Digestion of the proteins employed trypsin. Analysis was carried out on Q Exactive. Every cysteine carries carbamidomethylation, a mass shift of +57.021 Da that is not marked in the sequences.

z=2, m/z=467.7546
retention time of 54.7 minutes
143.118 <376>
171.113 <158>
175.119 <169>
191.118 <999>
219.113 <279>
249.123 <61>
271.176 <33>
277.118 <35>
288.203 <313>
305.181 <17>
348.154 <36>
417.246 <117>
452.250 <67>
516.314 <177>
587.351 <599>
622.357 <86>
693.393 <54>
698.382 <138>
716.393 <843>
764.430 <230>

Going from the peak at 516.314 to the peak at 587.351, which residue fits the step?
Here the gap is 71.037, a match for alanine (A) with its residue mass of 71.037.

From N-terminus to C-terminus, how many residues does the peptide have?
Length: 8 residues.

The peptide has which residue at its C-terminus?
Arginine, R.

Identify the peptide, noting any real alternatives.
AFEAVELR
Reliability: 0.99

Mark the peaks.
int. AV-CO	143.118
int. AV	171.113
y1	175.119
a2	191.118
b2	219.113
int. FE-CO	249.123
y2-NH3	271.176
int. FE	277.118
y2	288.203
b3	348.154
y3	417.246
y4	516.314
y5	587.351
y6-H2O	698.382
y6	716.393

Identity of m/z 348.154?
The peak at m/z 348.154 is b3: the first 3 residues (AFE), charge 1+.

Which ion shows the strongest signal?
The peak at m/z 191.118 belongs to a2, i.e. the first 2 residues (AF), charge 1+, minus CO.

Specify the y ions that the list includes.
y1, y2, y3, y4, y5 and y6.

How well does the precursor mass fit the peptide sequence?
Referenced to the computed m/z of 467.7533, the error is +2.8 ppm.